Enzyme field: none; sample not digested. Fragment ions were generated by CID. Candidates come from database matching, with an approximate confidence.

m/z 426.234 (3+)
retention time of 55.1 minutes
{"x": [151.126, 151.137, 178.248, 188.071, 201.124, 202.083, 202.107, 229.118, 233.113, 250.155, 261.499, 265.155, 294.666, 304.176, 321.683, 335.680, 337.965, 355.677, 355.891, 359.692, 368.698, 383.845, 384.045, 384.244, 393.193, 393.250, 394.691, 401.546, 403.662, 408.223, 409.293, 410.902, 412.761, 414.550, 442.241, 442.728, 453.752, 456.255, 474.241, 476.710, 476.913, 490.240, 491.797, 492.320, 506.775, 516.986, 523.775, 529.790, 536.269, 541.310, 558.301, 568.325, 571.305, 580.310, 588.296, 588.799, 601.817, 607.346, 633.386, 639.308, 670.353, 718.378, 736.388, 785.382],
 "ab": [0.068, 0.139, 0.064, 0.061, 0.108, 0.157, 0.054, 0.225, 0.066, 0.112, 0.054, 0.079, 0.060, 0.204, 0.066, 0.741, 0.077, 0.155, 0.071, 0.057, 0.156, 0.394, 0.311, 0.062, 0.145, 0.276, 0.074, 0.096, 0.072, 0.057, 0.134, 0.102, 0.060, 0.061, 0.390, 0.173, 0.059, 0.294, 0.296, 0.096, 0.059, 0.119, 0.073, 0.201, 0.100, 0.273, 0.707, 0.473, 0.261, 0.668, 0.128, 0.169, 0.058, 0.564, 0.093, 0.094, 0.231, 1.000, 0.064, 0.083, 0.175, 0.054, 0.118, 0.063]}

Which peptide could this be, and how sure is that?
{"RGLDVEDVKFV": "confident"}

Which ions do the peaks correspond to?
| m/z | ion |
|---|---|
| 607.346 | y5+ |
| 335.680 | b6++ |
| 523.775 | y9-NH3++ |
| 541.310 | b5+ |
| 580.310 | b10++ |
| 442.241 | b4+ |
| 393.250 | y3+ |
| 229.118 | int LD |
| 304.176 | y5++ |
| 492.320 | y4+ |
| 670.353 | b6+ |
| 442.728 | b8++ |
| 368.698 | y6++ |
| 393.193 | b7++ |
| 736.388 | y6+ |
| 201.124 | int LD-CO |
| 506.775 | b9++ |
| 265.155 | y2+ |
| 785.382 | b7+ |
| 571.305 | b10-H2O++ |
| 359.692 | y6-H2O++ |
| 718.378 | y6-H2O+ |